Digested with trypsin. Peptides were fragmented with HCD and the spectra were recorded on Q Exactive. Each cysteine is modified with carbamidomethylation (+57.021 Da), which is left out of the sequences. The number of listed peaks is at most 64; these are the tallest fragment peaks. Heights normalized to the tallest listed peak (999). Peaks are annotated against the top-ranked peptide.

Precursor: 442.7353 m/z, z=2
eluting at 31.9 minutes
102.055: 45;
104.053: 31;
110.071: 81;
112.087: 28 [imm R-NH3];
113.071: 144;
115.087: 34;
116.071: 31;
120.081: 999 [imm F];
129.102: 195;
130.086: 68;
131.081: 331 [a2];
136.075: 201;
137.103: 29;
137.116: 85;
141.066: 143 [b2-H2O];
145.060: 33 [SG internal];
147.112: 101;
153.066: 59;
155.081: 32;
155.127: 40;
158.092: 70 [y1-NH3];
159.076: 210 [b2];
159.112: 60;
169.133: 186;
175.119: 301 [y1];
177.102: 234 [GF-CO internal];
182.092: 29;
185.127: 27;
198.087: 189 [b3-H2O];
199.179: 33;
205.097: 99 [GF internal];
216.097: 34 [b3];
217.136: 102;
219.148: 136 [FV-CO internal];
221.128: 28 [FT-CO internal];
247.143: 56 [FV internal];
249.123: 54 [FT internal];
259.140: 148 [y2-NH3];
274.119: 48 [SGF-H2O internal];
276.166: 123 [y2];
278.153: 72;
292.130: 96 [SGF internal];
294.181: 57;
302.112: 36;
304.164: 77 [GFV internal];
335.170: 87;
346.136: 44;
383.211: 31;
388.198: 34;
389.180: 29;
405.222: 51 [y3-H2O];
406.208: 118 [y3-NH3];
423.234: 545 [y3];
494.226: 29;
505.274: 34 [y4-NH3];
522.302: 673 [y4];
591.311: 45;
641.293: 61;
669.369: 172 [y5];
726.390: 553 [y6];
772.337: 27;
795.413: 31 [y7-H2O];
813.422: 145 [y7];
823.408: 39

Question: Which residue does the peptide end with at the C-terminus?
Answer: The residue is arginine (R).

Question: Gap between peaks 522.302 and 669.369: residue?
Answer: Taking the difference yields 147.067, in agreement with phenylalanine (F), residue mass 147.068.

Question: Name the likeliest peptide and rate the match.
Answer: {"ASGFVFTR": "99%"}

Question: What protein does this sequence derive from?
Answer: Helicase-like transcription factor (HLTF, Q14527), residues 873 to 880.